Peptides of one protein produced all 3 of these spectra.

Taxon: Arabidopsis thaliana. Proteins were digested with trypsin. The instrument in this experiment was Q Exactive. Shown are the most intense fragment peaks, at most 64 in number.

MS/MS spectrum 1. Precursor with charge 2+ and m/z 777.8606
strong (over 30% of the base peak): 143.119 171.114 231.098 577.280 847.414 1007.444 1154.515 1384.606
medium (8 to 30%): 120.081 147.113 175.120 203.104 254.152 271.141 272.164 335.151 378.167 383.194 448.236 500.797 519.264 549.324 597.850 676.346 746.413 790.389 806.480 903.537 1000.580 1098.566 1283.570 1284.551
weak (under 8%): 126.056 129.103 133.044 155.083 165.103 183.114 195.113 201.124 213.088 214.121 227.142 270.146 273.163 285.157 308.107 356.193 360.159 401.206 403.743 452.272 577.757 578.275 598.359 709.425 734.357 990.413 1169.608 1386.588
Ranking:
1) AVTEFC[Carbamidomethyl]GNVELC[Carbamidomethyl]R (99%)
Assigned peaks: 120.081 = imm F; 133.044 = imm C(cam); 143.119 = a2+; 171.114 = b2+; 175.120 = y1+; 183.114 = internal VT-H2O; 201.124 = internal VT; 203.104 = internal TE-CO; 213.088 = internal TE-H2O; 214.121 = internal NV; 231.098 = internal TE; 254.152 = b3-H2O+; 271.141 = internal GNV; 272.164 = b3+; 308.107 = internal FC[Carbamidomethyl]; 335.151 = y2+; 360.159 = internal TEF-H2O; 378.167 = internal TEF; 383.194 = b4-H2O+; 401.206 = b4+; 448.236 = y3+; 577.280 = y4+; 577.757 = y9++; 676.346 = y5+; 790.389 = y6+; 847.414 = y7+; 990.413 = y8-NH3+; 1007.444 = y8+; 1154.515 = y9+; 1283.570 = y10+; 1384.606 = y11+

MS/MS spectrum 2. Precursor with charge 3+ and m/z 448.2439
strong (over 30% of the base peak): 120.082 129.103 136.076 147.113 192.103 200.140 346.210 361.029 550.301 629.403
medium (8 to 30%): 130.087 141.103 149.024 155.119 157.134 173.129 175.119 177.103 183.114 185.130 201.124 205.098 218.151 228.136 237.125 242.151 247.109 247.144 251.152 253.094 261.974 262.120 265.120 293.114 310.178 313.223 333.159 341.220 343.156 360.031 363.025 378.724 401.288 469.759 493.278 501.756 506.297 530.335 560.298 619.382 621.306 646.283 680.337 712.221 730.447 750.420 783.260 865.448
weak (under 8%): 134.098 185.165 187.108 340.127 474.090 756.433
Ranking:
1) NLLHDSLGFGAAK (99%)
Assigned peaks: 120.082 = imm F; 129.103 = y1-H2O+; 130.087 = y1-NH3+; 147.113 = y1+; 200.140 = a2+; 201.124 = y2-NH3+; 218.151 = y2+; 228.136 = b2+; 247.144 = y5++; 262.120 = internal GFG; 313.223 = a3+; 333.159 = internal GFGA; 340.127 = internal HDS; 341.220 = b3+; 346.210 = y4+; 493.278 = y5+; 501.756 = y10++; 550.301 = y6+; 680.337 = b6+; 750.420 = y8+; 865.448 = y9+

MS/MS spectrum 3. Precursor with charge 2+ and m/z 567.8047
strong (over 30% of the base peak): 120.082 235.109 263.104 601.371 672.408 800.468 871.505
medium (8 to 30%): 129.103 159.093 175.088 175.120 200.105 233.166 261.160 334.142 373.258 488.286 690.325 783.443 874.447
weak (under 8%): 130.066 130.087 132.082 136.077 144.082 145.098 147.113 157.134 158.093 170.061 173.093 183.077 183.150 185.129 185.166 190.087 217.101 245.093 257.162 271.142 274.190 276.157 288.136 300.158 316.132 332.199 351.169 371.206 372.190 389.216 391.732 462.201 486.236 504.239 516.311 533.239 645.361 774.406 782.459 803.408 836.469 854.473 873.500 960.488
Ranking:
1) FIALWDQNK (98%)
Assigned peaks: 120.082 = imm F; 129.103 = y1-H2O+; 130.087 = y1-NH3+; 147.113 = y1+; 159.093 = imm W; 233.166 = a2+; 261.160 = b2+; 332.199 = b3+; 371.206 = y3-H2O+; 372.190 = y3-NH3+; 389.216 = y3+; 486.236 = y4-H2O+; 504.239 = y4+; 690.325 = y5+; 803.408 = y6+; 874.447 = b7+
Apparently also in the isolation window: DFAQAIDVVR [z=2] - 175.120 = y1+; 263.104 = b2+; 274.190 = y2+; 334.142 = b3+; 373.258 = y3+; 462.201 = b4+; 488.286 = y4+; 533.239 = b5+; 601.371 = y5+; 672.408 = y6+; 800.468 = y7+; 871.505 = y8+

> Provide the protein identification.
Methylthioribose kinase (MTK, Q9C6D2).

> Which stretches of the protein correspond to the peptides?
AVTEFCGNVELCR (167-179), FIALWDQNK (314-322), NLLHDSLGFGAAK (350-362).

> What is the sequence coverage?
They account for 35 of the protein's 420 residues (8%).